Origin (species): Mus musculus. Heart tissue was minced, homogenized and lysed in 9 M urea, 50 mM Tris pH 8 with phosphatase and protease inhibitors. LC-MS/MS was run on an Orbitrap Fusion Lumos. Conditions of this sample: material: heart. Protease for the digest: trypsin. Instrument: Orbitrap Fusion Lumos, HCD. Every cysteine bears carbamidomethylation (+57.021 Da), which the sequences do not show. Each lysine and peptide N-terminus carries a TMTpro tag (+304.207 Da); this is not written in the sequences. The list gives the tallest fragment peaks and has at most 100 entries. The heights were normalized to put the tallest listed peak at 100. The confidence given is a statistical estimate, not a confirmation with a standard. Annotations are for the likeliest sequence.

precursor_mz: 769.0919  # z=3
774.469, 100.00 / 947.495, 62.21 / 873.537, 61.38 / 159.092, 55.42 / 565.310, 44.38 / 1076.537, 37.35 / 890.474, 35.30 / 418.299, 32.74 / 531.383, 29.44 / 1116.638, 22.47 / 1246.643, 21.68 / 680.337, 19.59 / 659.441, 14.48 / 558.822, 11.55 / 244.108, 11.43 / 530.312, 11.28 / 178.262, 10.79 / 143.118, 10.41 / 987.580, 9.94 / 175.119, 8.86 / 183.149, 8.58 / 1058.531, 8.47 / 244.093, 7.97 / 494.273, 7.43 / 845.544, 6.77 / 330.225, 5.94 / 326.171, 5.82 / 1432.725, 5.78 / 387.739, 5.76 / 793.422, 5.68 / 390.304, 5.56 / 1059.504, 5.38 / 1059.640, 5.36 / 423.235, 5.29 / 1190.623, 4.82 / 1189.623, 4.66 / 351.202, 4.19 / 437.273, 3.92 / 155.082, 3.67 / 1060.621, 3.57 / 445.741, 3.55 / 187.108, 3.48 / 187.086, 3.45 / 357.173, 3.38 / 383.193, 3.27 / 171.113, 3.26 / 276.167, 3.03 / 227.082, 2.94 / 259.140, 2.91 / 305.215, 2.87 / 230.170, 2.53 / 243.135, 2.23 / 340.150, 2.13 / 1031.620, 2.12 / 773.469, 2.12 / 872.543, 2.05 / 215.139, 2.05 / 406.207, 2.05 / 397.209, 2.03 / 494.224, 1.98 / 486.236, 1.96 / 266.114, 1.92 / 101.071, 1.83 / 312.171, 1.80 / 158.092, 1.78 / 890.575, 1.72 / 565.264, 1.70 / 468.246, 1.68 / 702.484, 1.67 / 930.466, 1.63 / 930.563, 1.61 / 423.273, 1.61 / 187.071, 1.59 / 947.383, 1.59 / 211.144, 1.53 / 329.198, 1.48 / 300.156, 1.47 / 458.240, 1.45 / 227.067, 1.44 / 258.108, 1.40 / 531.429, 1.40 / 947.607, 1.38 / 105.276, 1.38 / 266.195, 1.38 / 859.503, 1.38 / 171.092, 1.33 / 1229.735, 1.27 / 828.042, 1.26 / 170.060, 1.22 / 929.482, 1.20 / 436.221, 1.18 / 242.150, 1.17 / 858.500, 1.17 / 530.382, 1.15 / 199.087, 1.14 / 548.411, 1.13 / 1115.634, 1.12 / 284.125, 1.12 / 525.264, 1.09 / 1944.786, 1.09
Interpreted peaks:
y1 +R: 175.119
y2 +T: 276.167
y3 +F: 423.235
y4 +A: 494.273
y5 +A: 565.310
y6 +D: 680.337
y7 +I: 793.422
y8 +P: 890.474
y8++: 445.741
y9 +G: 947.495
y10 +E: 1076.537
y11 +I: 1189.623
y12 +G: 1246.643
y13 +W: 1432.725
b1 +L: 418.299
b2 +I: 531.383
b3 +Q: 659.441
b4 +D: 774.469
b5 +V: 873.537
b7 +WG: 1116.638
y1-NH3: 158.092
y2-NH3: 259.140
y3-NH3: 406.207
y9-H2O: 929.482
y9-NH3: 930.466
y10-H2O: 1058.531
y10-NH3: 1059.504
a1: 390.304
a5: 845.544
GI-CO internal: 143.118
GP internal: 155.082
GI internal: 171.113
PI-CO internal: 183.149
EG internal: 187.071
PI internal: 211.144
IE-CO internal: 215.139
IQ internal: 242.150
IE internal: 243.135
QD internal: 244.093
WG internal: 244.108
DAA internal: 258.108
EGP-H2O internal: 266.114
EGP internal: 284.125
GIE internal: 300.156
PID internal: 326.171
GPID internal: 383.193
IEGP internal: 397.209
PIDAA internal: 468.246
WGIE internal: 486.236
immonium Q: 101.071
immonium W: 159.092
whole tag: 305.215
y11 isotope: 1190.623
Leading candidate: LIQDVWGIEGPIDAAFTR, high
PTMs: only the fixed ones
Bond coverage: 17 of 17
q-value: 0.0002
Protein match: Vitronectin (Vtn, P29788)
Position in protein: 194-211